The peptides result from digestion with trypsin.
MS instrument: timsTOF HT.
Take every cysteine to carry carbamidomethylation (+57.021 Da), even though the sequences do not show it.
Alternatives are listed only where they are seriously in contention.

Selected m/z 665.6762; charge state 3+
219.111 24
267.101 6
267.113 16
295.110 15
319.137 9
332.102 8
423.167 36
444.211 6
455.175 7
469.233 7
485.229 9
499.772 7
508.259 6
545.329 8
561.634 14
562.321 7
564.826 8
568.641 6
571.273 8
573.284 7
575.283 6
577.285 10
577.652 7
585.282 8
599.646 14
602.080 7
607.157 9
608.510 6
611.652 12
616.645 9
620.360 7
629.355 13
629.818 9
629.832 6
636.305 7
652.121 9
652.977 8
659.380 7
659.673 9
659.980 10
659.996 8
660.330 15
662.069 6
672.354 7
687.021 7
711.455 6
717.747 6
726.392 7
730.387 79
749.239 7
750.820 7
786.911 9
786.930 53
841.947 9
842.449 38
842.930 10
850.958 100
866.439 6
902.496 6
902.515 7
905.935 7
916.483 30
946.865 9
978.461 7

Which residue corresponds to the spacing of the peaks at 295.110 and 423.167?
The gap amounts to 128.057; the matching residue is glutamine (Q) at residue mass 128.059.

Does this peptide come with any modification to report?
None to report.

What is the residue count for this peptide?
17 amino acid residues.

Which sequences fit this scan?
YMQISDEVKIENVEVAK [high]

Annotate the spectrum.
a2: 267.11
b2: 295.11
b3: 423.17
internal-QISD: 444.21
y5: 545.33
y10^2: 564.83
y11-H2O^2: 620.36
y11^2: 629.36
y6: 659.38
precursor-H2O^3: 659.67
precursor-NH3^3: 660.00
precursor-NH3^3 iso1: 660.33
y13^2: 730.39
y14^2: 786.93
y15-H2O^2: 841.95
y15-NH3^2: 842.45
y15^2: 850.96
y16^2: 916.48

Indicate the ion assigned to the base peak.
The peak at m/z 850.958 is y15^2: the last 15 residues (QISDEVKIENVEVAK), charge 2+.

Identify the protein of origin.
Ribonuclease PH (NEF87_002550, A0ABY6HS78), residues 243 to 259.

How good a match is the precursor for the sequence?
Against the calculated m/z of 665.6750, the error is +1.9 ppm.

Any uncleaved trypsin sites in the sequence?
missed=1; after K9.